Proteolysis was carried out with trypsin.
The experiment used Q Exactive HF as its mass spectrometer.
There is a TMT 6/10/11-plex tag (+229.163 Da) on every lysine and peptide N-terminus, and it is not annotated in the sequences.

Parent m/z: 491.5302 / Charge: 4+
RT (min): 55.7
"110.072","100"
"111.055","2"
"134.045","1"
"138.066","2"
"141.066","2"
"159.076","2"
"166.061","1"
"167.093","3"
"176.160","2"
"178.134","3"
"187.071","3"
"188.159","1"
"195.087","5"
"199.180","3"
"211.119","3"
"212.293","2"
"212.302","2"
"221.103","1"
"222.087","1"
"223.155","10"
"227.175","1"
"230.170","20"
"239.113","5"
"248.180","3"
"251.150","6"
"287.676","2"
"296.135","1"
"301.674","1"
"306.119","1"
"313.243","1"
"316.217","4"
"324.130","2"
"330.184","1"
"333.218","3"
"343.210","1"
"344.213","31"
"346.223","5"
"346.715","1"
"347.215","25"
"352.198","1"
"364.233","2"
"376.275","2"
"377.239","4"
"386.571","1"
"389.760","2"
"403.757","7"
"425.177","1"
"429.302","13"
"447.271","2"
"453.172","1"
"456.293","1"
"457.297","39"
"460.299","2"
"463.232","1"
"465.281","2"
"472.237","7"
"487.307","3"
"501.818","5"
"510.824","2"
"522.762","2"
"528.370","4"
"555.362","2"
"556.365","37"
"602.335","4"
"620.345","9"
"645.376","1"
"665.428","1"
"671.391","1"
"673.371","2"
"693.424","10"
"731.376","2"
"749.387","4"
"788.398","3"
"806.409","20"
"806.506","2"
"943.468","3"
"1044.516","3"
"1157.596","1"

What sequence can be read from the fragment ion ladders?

With m/z 491.5302 and charge 4+, the precursor has a neutral mass of 1962.092 Da.

y series, C-terminal end first, starting from the mass of water plus a proton (19.018):
y1 134.045: +115.027 = D
y3 620.345: +486.300 = maybe E + K(+229.16); order not shown
y4 749.387: +129.042 = E
y5 806.409: +57.022 = G
y6 943.468: +137.059 = H
y7 1044.516: +101.048 = T
y8 1157.596: +113.080 = L/I
End of the y ladder to MH+: 805.50 = an unresolved gap

The b ladder begins at 1.007 (a proton) and is read from the N-terminus:
b1 344.213: +343.206 = N with the terminal +229.16
b2 457.297: +113.084 = L/I
b3 556.365: +99.068 = V
b4 693.424: +137.059 = H
b5 806.506: +113.082 = L/I

Sequence with mass gaps: NLVHLLTHGE<gap 486.300>D. Each L may be isoleucine.

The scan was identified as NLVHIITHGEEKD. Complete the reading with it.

486.300 = EK[+229.1629] (calculated 486.300)
Total: 1962.094 Da calculated, 1962.092 Da from the precursor.

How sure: firm, 99%
Peak labels:
110.072,Imm-H
457.297,b2
556.365,b3
344.213,b1
347.215,b4++
230.170,intact tag
806.409,y5
429.302,a2
223.155,HI-CO internal
693.424,b4
620.345,y3
472.237,y6++
403.757,b5++
251.150,HI internal
239.113,TH internal
501.818,b7-H2O++
195.087,HG internal
528.370,a3
749.387,y4
316.217,a1
602.335,y3-H2O
199.180,II-CO internal
487.307,EK internal
1044.516,y7
167.093,HG-CO internal
211.119,TH-CO internal
187.071,GE internal
943.468,y6
788.398,y5-H2O
159.076,GE-CO internal
460.299,b6++
522.762,y7++
673.371,GEEK internal
510.824,b7++
324.130,HGE internal
364.233,HII internal
731.376,y4-H2O
465.281,HIIT internal
806.506,b5
463.232,y6-H2O++
296.135,THG internal
665.428,a4
425.177,THGE internal
352.198,ITH internal
227.175,II internal
306.119,HGE-H2O internal
453.172,HGEE internal
134.045,y1
1157.596,y8
386.571,b8+++
221.103,TH-H2O internal
301.674,y3-H2O++